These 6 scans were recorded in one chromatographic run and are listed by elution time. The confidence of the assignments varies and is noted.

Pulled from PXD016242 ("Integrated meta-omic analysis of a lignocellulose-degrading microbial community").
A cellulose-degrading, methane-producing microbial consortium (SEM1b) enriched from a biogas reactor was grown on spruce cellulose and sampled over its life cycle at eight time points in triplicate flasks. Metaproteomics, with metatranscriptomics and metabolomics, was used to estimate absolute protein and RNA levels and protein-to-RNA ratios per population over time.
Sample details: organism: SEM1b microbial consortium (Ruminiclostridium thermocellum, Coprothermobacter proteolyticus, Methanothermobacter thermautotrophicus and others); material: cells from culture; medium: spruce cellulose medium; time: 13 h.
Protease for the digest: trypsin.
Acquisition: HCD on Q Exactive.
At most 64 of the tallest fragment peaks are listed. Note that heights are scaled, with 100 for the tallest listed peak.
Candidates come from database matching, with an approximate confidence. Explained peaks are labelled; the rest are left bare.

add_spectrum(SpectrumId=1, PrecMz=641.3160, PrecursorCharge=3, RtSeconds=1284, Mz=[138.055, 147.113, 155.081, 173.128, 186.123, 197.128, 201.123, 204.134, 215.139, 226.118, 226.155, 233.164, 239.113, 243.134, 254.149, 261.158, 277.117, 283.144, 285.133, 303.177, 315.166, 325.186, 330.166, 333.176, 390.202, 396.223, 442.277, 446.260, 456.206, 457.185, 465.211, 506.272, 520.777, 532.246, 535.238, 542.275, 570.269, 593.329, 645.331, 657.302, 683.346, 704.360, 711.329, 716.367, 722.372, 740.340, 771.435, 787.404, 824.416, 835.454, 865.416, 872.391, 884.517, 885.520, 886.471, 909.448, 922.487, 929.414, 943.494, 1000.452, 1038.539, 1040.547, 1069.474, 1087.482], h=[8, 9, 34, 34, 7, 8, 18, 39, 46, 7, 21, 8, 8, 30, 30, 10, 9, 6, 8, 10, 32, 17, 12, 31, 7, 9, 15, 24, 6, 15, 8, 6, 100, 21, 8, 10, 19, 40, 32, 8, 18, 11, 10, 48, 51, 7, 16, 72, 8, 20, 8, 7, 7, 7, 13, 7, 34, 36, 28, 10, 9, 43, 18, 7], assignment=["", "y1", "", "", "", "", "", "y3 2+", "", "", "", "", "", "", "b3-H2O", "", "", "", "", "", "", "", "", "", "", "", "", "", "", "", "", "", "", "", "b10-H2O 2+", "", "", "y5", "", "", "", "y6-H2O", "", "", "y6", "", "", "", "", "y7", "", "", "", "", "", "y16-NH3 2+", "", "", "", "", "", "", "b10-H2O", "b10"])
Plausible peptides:
1. SAIP(ox)EKSNEDIEGEFLK, outside chance, 30%

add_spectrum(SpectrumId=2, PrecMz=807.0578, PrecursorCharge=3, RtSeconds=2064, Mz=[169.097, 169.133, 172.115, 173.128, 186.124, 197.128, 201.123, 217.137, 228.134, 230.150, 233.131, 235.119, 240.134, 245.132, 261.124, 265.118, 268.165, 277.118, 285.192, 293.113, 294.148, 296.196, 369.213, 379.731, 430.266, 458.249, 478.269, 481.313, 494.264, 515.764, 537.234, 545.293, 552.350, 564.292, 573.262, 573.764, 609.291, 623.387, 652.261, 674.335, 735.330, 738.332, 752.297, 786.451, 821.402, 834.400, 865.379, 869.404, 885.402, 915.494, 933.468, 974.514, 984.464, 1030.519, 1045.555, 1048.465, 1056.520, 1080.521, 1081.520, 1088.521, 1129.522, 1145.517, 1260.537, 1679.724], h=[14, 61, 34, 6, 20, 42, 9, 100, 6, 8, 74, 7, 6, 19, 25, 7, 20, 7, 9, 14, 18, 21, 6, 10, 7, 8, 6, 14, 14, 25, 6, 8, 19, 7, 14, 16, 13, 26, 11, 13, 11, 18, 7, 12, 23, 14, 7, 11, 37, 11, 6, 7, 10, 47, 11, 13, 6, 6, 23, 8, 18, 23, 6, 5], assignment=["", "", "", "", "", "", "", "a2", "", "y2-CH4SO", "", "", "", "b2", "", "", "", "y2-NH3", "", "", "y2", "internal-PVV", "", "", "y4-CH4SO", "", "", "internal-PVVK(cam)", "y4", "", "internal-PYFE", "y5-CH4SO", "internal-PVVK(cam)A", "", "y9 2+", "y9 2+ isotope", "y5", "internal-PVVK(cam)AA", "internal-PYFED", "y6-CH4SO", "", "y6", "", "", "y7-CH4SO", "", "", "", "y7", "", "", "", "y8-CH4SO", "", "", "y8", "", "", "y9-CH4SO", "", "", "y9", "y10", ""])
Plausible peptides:
1. MLPVVK(cam)AAYEDPYFEDSLM(ox)K, outside chance, 35%

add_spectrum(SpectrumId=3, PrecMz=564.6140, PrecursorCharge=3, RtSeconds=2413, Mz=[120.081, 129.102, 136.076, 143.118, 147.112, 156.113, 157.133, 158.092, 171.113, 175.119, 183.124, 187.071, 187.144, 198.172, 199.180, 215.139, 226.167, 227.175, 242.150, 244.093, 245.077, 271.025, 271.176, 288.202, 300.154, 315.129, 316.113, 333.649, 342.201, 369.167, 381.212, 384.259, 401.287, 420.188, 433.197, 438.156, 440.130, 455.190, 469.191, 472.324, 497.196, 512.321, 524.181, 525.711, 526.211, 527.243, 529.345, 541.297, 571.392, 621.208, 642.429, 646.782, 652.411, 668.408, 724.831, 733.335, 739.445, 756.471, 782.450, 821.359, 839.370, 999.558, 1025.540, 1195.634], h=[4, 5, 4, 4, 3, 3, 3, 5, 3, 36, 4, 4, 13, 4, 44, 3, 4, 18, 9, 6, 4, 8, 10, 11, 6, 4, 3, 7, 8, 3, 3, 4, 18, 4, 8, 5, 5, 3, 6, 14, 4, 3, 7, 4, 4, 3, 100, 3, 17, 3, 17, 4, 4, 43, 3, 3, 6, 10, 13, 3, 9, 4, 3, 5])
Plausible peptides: none found

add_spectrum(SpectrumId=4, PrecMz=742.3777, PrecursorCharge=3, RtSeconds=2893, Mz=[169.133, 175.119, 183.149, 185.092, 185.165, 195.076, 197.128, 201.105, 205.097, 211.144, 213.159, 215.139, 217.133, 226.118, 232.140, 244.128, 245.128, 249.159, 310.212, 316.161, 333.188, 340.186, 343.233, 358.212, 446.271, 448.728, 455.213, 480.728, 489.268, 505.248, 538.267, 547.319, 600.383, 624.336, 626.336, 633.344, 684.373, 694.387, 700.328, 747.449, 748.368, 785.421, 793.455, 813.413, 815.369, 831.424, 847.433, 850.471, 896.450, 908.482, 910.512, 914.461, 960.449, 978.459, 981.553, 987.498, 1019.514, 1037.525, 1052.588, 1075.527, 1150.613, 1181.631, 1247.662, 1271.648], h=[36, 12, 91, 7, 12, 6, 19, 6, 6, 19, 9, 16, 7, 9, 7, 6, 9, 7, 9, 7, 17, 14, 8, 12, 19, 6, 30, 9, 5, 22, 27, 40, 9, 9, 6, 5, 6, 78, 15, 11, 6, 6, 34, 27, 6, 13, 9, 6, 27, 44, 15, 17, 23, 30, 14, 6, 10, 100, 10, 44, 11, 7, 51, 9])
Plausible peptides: no reliable match

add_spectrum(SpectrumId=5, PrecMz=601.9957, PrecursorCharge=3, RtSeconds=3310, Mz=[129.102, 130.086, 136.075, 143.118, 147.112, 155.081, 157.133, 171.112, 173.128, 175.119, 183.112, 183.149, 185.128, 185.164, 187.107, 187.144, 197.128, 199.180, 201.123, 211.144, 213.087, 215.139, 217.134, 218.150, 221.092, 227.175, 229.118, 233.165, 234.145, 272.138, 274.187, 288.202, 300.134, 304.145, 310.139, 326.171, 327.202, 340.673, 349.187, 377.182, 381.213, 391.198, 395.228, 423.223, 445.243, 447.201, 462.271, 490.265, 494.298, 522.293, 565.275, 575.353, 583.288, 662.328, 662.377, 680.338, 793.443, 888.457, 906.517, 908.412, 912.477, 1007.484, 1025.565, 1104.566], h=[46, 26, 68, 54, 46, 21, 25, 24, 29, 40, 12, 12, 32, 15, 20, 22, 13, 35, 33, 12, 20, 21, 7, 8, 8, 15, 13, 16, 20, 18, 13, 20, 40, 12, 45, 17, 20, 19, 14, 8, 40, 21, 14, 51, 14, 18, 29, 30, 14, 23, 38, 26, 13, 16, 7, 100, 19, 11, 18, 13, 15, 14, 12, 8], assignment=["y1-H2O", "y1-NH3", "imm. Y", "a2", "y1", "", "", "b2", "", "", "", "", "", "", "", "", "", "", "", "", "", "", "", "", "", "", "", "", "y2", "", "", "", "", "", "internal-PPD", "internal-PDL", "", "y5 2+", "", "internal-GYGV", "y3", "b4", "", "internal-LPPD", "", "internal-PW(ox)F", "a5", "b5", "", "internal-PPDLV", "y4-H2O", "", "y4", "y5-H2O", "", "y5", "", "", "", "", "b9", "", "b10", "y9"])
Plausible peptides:
1. LGYGVLPPDLVPW(ox)FSK, favoured, 75%

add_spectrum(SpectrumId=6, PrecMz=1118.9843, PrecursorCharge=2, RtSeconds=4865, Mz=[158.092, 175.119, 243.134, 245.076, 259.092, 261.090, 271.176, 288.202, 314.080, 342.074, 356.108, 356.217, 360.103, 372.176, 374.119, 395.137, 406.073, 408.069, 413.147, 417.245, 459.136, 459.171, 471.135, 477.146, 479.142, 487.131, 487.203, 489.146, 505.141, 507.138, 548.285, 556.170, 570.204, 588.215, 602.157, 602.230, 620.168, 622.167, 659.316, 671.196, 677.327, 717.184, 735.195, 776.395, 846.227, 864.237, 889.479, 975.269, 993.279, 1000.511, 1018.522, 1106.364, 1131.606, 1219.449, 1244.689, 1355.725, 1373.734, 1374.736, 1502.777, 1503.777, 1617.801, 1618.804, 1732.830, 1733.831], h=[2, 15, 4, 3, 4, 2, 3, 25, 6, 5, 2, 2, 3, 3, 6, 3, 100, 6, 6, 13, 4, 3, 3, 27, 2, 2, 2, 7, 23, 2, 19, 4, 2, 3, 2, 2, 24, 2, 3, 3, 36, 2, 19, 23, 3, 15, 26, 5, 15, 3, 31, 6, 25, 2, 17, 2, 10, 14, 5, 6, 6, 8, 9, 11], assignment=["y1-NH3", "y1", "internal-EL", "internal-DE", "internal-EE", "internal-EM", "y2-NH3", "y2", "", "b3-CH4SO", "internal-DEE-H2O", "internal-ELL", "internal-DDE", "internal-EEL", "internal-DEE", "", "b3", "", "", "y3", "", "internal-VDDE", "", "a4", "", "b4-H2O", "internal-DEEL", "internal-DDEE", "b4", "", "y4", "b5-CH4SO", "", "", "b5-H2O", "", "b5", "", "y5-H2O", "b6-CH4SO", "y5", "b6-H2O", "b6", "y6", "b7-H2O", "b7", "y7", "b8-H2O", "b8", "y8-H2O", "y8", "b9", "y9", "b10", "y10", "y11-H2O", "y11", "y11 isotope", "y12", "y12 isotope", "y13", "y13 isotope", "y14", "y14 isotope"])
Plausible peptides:
1. C(pyrocam)DM(ox)VDDEELLELVEMEIR, favoured, 75%